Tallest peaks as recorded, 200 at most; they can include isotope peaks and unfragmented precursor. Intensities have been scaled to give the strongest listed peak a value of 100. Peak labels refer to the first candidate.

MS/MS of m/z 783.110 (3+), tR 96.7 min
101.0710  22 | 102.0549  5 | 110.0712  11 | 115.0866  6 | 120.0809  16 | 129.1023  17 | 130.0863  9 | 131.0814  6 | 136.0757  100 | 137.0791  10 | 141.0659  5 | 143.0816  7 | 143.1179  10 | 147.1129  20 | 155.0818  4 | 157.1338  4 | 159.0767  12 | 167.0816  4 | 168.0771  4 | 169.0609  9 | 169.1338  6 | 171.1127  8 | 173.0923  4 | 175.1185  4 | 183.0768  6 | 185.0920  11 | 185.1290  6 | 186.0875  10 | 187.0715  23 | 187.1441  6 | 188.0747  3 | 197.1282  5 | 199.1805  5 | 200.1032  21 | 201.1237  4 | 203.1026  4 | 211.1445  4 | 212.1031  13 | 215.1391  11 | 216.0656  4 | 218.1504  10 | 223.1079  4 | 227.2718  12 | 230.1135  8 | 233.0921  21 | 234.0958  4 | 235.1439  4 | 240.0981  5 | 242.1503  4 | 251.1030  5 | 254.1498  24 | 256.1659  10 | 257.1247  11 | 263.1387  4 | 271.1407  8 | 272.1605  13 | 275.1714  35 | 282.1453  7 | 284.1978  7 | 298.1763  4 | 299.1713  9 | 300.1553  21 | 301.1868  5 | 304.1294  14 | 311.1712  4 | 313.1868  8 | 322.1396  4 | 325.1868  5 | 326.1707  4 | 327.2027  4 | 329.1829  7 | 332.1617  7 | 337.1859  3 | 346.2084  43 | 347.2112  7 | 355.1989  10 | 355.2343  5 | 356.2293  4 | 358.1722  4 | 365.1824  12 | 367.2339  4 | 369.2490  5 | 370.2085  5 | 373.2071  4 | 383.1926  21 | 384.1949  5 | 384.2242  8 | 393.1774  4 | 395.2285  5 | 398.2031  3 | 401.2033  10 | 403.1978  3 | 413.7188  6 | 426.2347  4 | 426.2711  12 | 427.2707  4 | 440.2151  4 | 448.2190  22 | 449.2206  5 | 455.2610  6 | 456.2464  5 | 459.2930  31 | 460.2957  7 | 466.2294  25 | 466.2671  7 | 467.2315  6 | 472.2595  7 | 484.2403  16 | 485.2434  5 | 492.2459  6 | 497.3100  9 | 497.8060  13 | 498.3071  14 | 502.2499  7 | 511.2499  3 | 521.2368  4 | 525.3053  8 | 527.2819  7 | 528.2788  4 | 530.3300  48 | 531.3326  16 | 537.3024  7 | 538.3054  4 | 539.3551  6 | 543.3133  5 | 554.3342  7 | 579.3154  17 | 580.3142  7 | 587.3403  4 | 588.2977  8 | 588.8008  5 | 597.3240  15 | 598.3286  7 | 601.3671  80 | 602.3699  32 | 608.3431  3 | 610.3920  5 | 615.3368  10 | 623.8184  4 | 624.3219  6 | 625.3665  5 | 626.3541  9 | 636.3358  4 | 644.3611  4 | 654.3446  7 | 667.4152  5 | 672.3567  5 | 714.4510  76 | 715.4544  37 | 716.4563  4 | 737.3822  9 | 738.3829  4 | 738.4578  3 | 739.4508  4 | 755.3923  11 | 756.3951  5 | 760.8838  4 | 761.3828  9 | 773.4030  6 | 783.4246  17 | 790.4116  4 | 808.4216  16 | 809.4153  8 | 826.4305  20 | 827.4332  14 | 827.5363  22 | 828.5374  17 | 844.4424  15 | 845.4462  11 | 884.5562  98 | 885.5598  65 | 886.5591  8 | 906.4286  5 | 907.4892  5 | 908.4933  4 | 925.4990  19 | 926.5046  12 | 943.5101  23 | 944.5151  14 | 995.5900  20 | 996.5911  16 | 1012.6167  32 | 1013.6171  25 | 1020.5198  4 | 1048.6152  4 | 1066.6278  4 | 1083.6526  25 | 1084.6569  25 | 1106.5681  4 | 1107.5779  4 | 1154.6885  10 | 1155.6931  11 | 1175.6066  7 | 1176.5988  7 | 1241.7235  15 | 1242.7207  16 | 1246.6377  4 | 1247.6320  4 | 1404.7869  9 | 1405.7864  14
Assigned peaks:
- y1 +K, 147.1129
- y2 +A, 218.1504
- y3 +G, 275.1714
- y4 +A, 346.2084
- y5 +L, 459.2930
- y6 +A, 530.3300
- y7 +A, 601.3671
- y7^2, 301.1868
- y8 +L, 714.4510
- y9 +L, 827.5363
- y10 +G, 884.5562
- y11 +Q, 1012.6167
- y12 +A, 1083.6526
- y13 +A, 1154.6885
- y14 +S, 1241.7235
- y15 +Y, 1404.7869
- b2 +EG, 187.0715
- b3 +I, 300.1553
- b4 +T, 401.2033
- b5 +T, 502.2499
- b6 +L, 615.3368
- b7 +G, 672.3567
- b8 +T, 773.4030
- b9 +A, 844.4424
- b10 +V, 943.5101
- b11 +Y, 1106.5681
- y1-H2O, 129.1023
- y1-NH3, 130.0863
- y2-NH3, 201.1237
- y4-NH3, 329.1829
- y11-NH3, 995.5900
- y12-NH3, 1066.6278
- b2-H2O, 169.0609
- b3-H2O, 282.1453
- b4-H2O, 383.1926
- b5-H2O, 484.2403
- b6-H2O, 597.3240
- b7-H2O, 654.3446
- b8-H2O, 755.3923
- b9-H2O, 826.4305
- b10-H2O, 925.4990
- b13-H2O, 1246.6377
- a1, 102.0549
- a2, 159.0767
- a3, 272.1605
- a4, 373.2071
- a6, 587.3403
- a7, 644.3611
- internal AA-CO, 115.0866
- internal AA, 143.0816
- internal GI-CO, 143.1179
- internal TA-H2O, 155.0818
- internal LA-CO, 157.1338
- internal GI, 171.1127
- internal TA, 173.0923
- internal TT-H2O, 185.0920
- internal LA, 185.1290
- internal QG, 186.0875
- internal IT-CO, 187.1441
- internal IT-H2O, 197.1282
- internal AQ, 200.1032
- internal TT, 203.1026
- internal GTA-H2O, 212.1031
- internal IT, 215.1391
- internal YS-CO, 223.1079
- internal GTA, 230.1135
- internal YS-H2O, 233.0921
- internal VY-CO, 235.1439
- internal LAG, 242.1503
- internal YS, 251.1030
- internal LAA, 256.1659
- internal AQG, 257.1247
- internal VY, 263.1387
- internal AAQ, 271.1407
- internal GLL, 284.1978
- internal QGL, 299.1713
- internal YSA-H2O, 304.1294
- internal ALAG, 313.1868
- internal YSA, 322.1396
- internal AALA, 327.2027
- internal GLLA, 355.2343
- internal SAAQ, 358.1722
- internal LLAA, 369.2490
- internal AQGL, 370.2085
- internal YSAA, 393.1774
- Imm-Q, 101.0710
- Imm-Y, 136.0757
- Imm-Y isotope, 137.0791
- b2 isotope, 188.0747
- internal YS-H2O isotope, 234.0958
- y4 isotope, 347.2112
- b4-H2O isotope, 384.1949
- y5 isotope, 460.2957
- b5-H2O isotope, 485.2434
- y6 isotope, 531.3326
- b6-H2O isotope, 598.3286
- y7 isotope, 602.3699
- y8 isotope, 715.4544
- y8 2nd isotope, 716.4563
- b8-H2O isotope, 756.3951
- b9-H2O isotope, 827.4332
- y9 isotope, 828.5374
- b9 isotope, 845.4462
- y10 isotope, 885.5598
- y10 2nd isotope, 886.5591
- b10-H2O isotope, 926.5046
- b10 isotope, 944.5151
- y11-NH3 isotope, 996.5911
- y11 isotope, 1013.6171
- y12 isotope, 1084.6569
- b11 isotope, 1107.5779
- y13 isotope, 1155.6931
- y14 isotope, 1242.7207
- b13-H2O isotope, 1247.6320
- y15 isotope, 1405.7864
Top hit: EGITTLGTAVYSAAQGLLAALAGAK
Reliability: fairly high
Molecular formula: C104H175N27O34
Explained intensity: 74%
Bonds covered: 23 of 24
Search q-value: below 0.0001
Precursor neutral mass: 2346.308 Da
Residues the ladder does not order: E1-G2

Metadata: enzyme=trypsin. The spectra were recorded with HCD fragmentation.